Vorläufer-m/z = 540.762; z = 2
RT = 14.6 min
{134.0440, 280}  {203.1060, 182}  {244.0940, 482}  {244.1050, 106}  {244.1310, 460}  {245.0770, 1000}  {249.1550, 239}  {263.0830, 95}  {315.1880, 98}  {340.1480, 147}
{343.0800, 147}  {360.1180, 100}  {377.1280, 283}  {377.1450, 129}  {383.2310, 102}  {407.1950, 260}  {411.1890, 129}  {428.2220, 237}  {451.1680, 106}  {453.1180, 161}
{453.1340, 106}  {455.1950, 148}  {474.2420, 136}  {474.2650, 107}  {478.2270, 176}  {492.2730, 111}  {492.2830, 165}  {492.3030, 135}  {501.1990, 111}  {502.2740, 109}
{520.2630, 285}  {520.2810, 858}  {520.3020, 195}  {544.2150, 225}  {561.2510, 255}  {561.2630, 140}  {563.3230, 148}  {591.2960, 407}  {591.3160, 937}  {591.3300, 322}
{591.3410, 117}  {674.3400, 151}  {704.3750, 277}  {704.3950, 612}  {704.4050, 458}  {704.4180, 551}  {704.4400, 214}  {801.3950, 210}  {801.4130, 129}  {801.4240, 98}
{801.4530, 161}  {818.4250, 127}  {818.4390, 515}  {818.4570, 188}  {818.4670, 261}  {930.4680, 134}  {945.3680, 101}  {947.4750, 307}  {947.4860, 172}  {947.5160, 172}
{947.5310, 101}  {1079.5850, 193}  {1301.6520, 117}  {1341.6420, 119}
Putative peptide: KDYIALNED, 65%; else KDYLALNED, 30%
The I/L forms fit the peaks equally well.
Annotated peaks for the first candidate:
134.0440	y1+
244.0940	internal NE
244.1310	b2+
245.0770	y2-H2O+
263.0830	y2+
377.1280	y3+
407.1950	b3+
474.2420	b8++
492.2830	a4+
502.2740	b4-H2O+
520.2810	b4+
544.2150	y5-NH3+
561.2510	y5+
563.3230	a5+
591.3160	b5+
674.3400	y6+
704.3950	b6+
801.4130	b7-NH3+
818.4390	b7+
930.4680	b8-NH3+
947.4860	b8+

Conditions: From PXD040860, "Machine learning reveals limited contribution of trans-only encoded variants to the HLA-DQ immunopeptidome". The sample originates from Homo sapiens. Conditions of this sample: run type: fraction series; strain: IHW09023; material: HLA-homozygous B lymphoblastoid cells; medium: RPMI with 15% fetal bovine serum and sodium pyruvate; extract: HLA-DQ-bound peptides (SPVL3 antibody affinity eluate); fraction: RP-HPLC fraction 18. These are peptides measured without any protease digest. Instrument used: TripleTOF 5600.